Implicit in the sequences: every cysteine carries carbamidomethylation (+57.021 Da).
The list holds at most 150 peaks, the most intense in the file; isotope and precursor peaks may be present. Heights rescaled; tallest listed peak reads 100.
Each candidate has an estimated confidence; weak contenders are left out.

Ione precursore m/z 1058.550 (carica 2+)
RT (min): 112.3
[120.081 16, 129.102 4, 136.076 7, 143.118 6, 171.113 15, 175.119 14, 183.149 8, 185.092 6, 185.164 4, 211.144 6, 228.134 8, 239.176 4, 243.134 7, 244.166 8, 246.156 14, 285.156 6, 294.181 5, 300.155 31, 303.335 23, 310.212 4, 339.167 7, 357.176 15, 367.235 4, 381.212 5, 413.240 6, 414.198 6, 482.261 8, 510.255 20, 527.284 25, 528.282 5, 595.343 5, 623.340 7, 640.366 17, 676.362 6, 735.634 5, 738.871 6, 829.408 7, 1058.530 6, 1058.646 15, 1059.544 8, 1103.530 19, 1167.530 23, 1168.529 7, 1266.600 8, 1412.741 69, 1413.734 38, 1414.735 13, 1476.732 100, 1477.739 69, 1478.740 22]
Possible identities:
1. GIELNIPLVSAAM[+15.9949]DTVTEAR - 0.99
Mods: oxidation on M13
Monoisotopic mass: 2115.0882 Da
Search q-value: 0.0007
Observed mass: 2115.085 Da
Marked peaks: 143.118 a2; 171.113 b2; 175.119 y1; 183.149 internal IP-CO; 211.144 internal IP; 228.134 internal LN; 243.134 internal IE; 246.156 y2; 300.155 b3; 310.212 internal PLV; 339.167 internal ELN-H2O; 357.176 internal ELN; 413.240 b4; 510.255 b5-NH3; 527.284 b5; 623.340 b6-NH3; 640.366 b6; 676.362 y6; 738.871 y14++; 1103.530 y11-CH4SO; 1167.530 y11; 1168.529 y11 isotope; 1266.600 y12; 1412.741 y14-CH4SO; 1413.734 y14-CH4SO isotope; 1414.735 y14-CH4SO 2nd isotope; 1476.732 y14; 1477.739 y14 isotope; 1478.740 y14 2nd isotope

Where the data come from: The proteins had been digested by trypsin. Source instrument: Q Exactive HF.